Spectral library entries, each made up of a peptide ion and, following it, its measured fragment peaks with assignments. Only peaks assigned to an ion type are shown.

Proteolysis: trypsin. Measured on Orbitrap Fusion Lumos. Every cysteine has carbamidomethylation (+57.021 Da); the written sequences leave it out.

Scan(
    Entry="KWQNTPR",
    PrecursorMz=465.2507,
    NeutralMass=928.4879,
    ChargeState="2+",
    peak_list=[
    (101.107, 0.02, "a1"),
    (159.092, 0.11, "imm W"),
    (175.118, 0.04, "y1"),
    (255.145, 0.07, "y2-NH3"),
    (272.172, 0.05, "y2"),
    (298.153, 0.12, "b2-NH3"),
    (315.145, 0.02, "int. WQ"),
    (315.180, 0.02, "b2"),
    (373.217, 0.03, "y3"),
    (426.211, 0.02, "b3-NH3"),
    (443.237, 0.04, "b3"),
    (456.243, 0.01, "precursor-H2O^2+"),
    (470.233, 0.02, "y4-NH3"),
    (487.262, 0.19, "y4"),
    (597.309, 0.04, "y5-H2O"),
    (598.294, 0.10, "y5-NH3"),
    (615.319, 0.65, "y5"),
    (801.399, 1.00, "y6"),
    (929.492, 0.82, "precursor")
]
)
P(correct): 99%

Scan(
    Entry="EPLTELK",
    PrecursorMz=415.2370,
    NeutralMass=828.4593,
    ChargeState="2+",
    peak_list=[
    (102.055, 0.04, "a1"),
    (129.102, 0.34, "y1-H2O"),
    (130.086, 0.28, "y1-NH3"),
    (147.113, 0.57, "y1"),
    (183.149, 0.07, "int. PL-CO"),
    (187.144, 0.13, "int. LT-CO"),
    (197.128, 0.21, "int. LT-H2O"),
    (199.107, 0.04, "a2"),
    (203.102, 0.08, "int. TE-CO"),
    (209.092, 0.70, "b2-H2O"),
    (211.144, 0.02, "int. PL"),
    (213.086, 0.06, "int. TE-H2O"),
    (215.139, 0.17, "int. LT"),
    (225.125, 0.02, "int. EL-H2O"),
    (227.101, 0.02, "b2"),
    (231.097, 0.34, "int. TE"),
    (242.185, 0.09, "y2-H2O"),
    (243.133, 0.02, "int. EL"),
    (260.196, 0.90, "y2"),
    (312.195, 0.02, "a3"),
    (326.171, 0.29, "int. LTE-H2O"),
    (344.181, 0.22, "int. LTE"),
    (350.715, 0.09, "y6^2+"),
    (371.228, 0.38, "y3-H2O"),
    (389.240, 0.19, "y3"),
    (423.222, 0.06, "b4-H2O"),
    (441.232, 0.03, "b4"),
    (457.267, 0.02, "int. LTEL"),
    (472.275, 0.05, "y4-H2O"),
    (490.286, 1.00, "y4"),
    (585.359, 0.12, "y5-H2O"),
    (603.371, 0.62, "y5")
]
)
P(correct): 99%

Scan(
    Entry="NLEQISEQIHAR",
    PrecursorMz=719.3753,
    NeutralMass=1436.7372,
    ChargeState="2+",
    peak_list=[
    (101.071, 0.03, "imm Q"),
    (102.055, 0.04, "imm E"),
    (110.071, 0.02, "imm H"),
    (175.119, 0.08, "y1"),
    (183.113, 0.07, "int. IS-H2O"),
    (200.139, 0.49, "a2"),
    (201.123, 0.03, "int. IS"),
    (211.108, 0.04, "b2-NH3"),
    (228.134, 0.36, "b2"),
    (240.098, 0.07, "int. EQ-H2O"),
    (243.133, 0.02, "int. LE"),
    (246.156, 0.10, "y2"),
    (258.108, 0.09, "int. EQ"),
    (339.165, 0.03, "b3-H2O"),
    (340.149, 0.05, "b3-NH3"),
    (345.139, 0.01, "int. SEQ"),
    (353.182, 0.02, "int. LEQ-H2O"),
    (357.176, 0.22, "b3"),
    (366.188, 0.03, "y3-NH3"),
    (371.191, 0.06, "int. LEQ"),
    (383.214, 0.18, "y3"),
    (467.225, 0.02, "b4-H2O"),
    (468.206, 0.03, "b4-NH3"),
    (485.234, 0.11, "b4"),
    (496.299, 0.09, "y4"),
    (581.292, 0.02, "b5-NH3"),
    (598.316, 0.03, "b5"),
    (605.809, 0.02, "y10^2+"),
    (607.333, 0.02, "y5-NH3"),
    (624.356, 0.15, "y5"),
    (710.862, 0.01, "precursor-NH3^2+"),
    (753.399, 0.14, "y6"),
    (822.423, 0.03, "y7-H2O"),
    (823.410, 0.06, "y7-NH3"),
    (840.431, 1.00, "y7"),
    (935.510, 0.02, "y8-H2O"),
    (936.490, 0.03, "y8-NH3"),
    (953.515, 0.52, "y8"),
    (1063.554, 0.13, "y9-H2O"),
    (1081.573, 0.43, "y9"),
    (1192.598, 0.09, "b10"),
    (1192.609, 0.06, "y10-H2O"),
    (1210.615, 0.39, "y10"),
    (1437.733, 0.06, "precursor")
]
)
P(correct): 99%

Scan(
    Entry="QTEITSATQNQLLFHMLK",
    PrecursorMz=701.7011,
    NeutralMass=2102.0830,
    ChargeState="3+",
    peak_list=[
    (101.071, 0.29, "a1"),
    (102.055, 0.31, "imm E"),
    (110.071, 0.22, "imm H"),
    (129.102, 0.16, "y1-H2O"),
    (130.086, 0.18, "y1-NH3"),
    (147.113, 0.30, "y1"),
    (197.129, 0.16, "int. IT-H2O"),
    (202.118, 0.13, "a2"),
    (212.102, 0.30, "b2-H2O"),
    (213.087, 0.22, "b2-NH3"),
    (215.139, 0.27, "int. IT"),
    (230.113, 0.44, "b2"),
    (243.109, 0.17, "int. QN"),
    (260.196, 0.35, "y2"),
    (269.106, 0.20, "int. HM"),
    (285.135, 0.15, "int. FH"),
    (341.145, 0.28, "b3-H2O"),
    (342.127, 0.27, "b3-NH3"),
    (359.155, 0.16, "b3"),
    (391.238, 0.49, "y3"),
    (398.216, 0.21, "int. LFH"),
    (416.172, 0.27, "int. FHM"),
    (454.230, 0.21, "b4-H2O"),
    (528.297, 0.60, "y4"),
    (555.277, 0.14, "b5-H2O"),
    (556.262, 0.29, "b5-NH3"),
    (675.362, 1.00, "y5"),
    (713.344, 0.37, "b7-H2O"),
    (788.448, 0.94, "y6"),
    (814.394, 0.16, "b8-H2O"),
    (901.529, 0.84, "y7"),
    (942.451, 0.18, "b9-H2O"),
    (1012.564, 0.15, "y8-NH3"),
    (1029.589, 0.27, "y8"),
    (1126.610, 0.16, "y9-NH3"),
    (1143.631, 0.79, "y9"),
    (1254.668, 0.19, "y10-NH3"),
    (1372.735, 0.61, "y11"),
    (1443.776, 0.15, "y12"),
    (1530.807, 0.29, "y13"),
    (1614.823, 0.10, "y14-NH3"),
    (1631.856, 0.38, "y14")
]
)
P(correct): 99%

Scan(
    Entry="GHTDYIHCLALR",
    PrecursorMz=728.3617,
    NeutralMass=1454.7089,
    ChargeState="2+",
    peak_list=[
    (110.071, 0.20, "imm H"),
    (136.076, 0.04, "imm Y"),
    (167.092, 0.26, "a2"),
    (175.119, 0.16, "y1"),
    (195.087, 1.00, "b2"),
    (217.081, 0.02, "int. TD"),
    (239.114, 0.04, "int. HT"),
    (278.124, 0.05, "b3-H2O"),
    (288.204, 0.05, "y2"),
    (296.134, 0.22, "b3"),
    (298.098, 0.02, "int. HC"),
    (345.157, 0.02, "int. CLA"),
    (359.240, 0.08, "y3"),
    (380.147, 0.05, "int. TDY"),
    (385.210, 0.05, "y6^2+"),
    (393.152, 0.07, "b4-H2O"),
    (411.161, 0.19, "b4"),
    (472.324, 0.09, "y4"),
    (556.213, 0.07, "b5-H2O"),
    (574.227, 0.16, "b5"),
    (632.355, 0.34, "y5"),
    (641.300, 0.03, "b11^2+"),
    (659.316, 0.03, "a6"),
    (669.301, 0.05, "b6-H2O"),
    (687.310, 0.10, "b6"),
    (690.849, 0.08, "y11-H2O^2+"),
    (691.342, 0.07, "y11-NH3^2+"),
    (699.852, 0.04, "y11^2+"),
    (752.384, 0.04, "y6-NH3"),
    (769.412, 0.82, "y6"),
    (824.365, 0.03, "b7"),
    (882.495, 0.38, "y7"),
    (1045.557, 0.54, "y8"),
    (1143.559, 0.03, "y9-NH3"),
    (1160.584, 0.53, "y9"),
    (1243.627, 0.13, "y10-H2O"),
    (1261.636, 0.18, "y10"),
    (1455.717, 0.43, "precursor")
]
)
P(correct): 99%